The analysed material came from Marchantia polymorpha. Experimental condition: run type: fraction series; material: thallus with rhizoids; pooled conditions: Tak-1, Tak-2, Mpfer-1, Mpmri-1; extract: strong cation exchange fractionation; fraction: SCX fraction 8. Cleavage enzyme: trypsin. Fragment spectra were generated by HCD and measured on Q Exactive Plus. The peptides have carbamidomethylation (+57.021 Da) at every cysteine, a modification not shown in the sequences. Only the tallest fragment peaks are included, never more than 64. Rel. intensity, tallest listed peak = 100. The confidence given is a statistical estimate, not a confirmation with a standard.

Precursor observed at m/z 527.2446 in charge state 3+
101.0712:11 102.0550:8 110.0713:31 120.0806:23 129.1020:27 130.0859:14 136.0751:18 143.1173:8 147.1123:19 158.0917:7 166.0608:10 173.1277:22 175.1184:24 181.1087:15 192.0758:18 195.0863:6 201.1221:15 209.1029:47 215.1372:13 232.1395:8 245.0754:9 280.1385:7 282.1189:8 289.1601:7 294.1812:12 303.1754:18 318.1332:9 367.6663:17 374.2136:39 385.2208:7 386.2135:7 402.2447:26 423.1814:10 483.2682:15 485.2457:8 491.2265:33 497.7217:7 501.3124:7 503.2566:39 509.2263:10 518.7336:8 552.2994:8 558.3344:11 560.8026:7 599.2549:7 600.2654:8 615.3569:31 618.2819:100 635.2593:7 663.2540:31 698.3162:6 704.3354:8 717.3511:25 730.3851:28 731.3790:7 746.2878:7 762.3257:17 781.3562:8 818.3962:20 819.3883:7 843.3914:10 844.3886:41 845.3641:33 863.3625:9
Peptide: AM[+15.9949]HSGYVTVDEAAGR, fair, 80% or AMH[+15.9949]SGYVTVDEAAGR, speculative, 15%
Positional isomers that this scan does not fully resolve.
Fragment assignments (top candidate): y1 +R = 175.1184; y2 +G = 232.1395; y3 +A = 303.1754; y4 +A = 374.2136; y5 +E = 503.2566; y6 +D = 618.2819; y7 +V = 717.3511; y8 +T = 818.3962; b6 = 663.2540; b7 +V = 762.3257; b8 +T = 863.3625; y1-NH3 = 158.0917; y5-H2O = 485.2457; b6-CH4SO = 599.2549; b8-H2O = 845.3641; b8-H2O++ = 423.1814; a6 = 635.2593; int. VT-CO = 173.1277; int. VT = 201.1221; int. DE = 245.0754; int. HSG = 282.1189; imm(E) = 102.0550; imm(H) = 110.0713; imm(Y) = 136.0751